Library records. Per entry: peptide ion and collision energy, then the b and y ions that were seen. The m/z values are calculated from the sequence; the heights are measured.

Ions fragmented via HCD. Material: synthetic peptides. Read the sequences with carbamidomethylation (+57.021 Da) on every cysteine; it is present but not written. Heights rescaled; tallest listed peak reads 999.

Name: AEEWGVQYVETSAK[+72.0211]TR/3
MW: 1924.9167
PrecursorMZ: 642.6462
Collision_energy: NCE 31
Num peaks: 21
175.119 759 y1
201.087 623 b2
276.167 244 y2
330.130 256 b3
432.725 58 y7(2+)
476.283 150 y3
516.209 68 b4
547.320 180 y4
573.230 65 b5
634.352 243 y5
677.354 163 y11(2+)
705.865 9 y12(2+)
735.400 382 y6
800.357 196 b7
825.886 28 b14(2+)
863.426 143 y14(2+)
864.442 999 y7
963.421 129 b8
963.511 130 y8
1126.574 64 y9
1410.722 11 y12

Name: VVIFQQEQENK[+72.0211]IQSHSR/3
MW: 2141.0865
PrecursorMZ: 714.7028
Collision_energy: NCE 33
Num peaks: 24
175.119 164 y1
199.144 999 b2
262.151 220 y2
312.228 222 b3
399.210 195 y3
464.254 29 y7(2+)
486.242 492 y4
521.275 44 y8(2+)
585.797 61 y9(2+)
587.355 20 b5
614.300 621 y5
649.826 74 y10(2+)
714.347 163 y11(2+)
727.385 472 y6
778.377 137 y12(2+)
842.406 120 y13(2+)
915.940 280 y14(2+)
927.501 221 y7
972.482 152 y15(2+)
1041.544 358 y8
1170.586 292 y9
1298.645 240 y10
1427.687 209 y11
1555.746 113 y12

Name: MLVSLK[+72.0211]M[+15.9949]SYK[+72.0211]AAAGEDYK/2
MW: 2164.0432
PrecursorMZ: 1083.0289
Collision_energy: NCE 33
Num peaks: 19
147.113 102 y1
245.132 999 b2
310.176 557 y2
344.200 244 b3
425.203 220 y3
431.232 124 b4
544.316 61 b5
554.246 102 y4
611.267 616 y5
682.304 710 y6
753.341 550 y7
811.374 90 y13(2+)
824.378 697 y8
1024.495 546 y9
1187.558 226 y10
1274.590 391 y11
1421.625 230 y12
1621.741 151 y13
1821.858 55 y15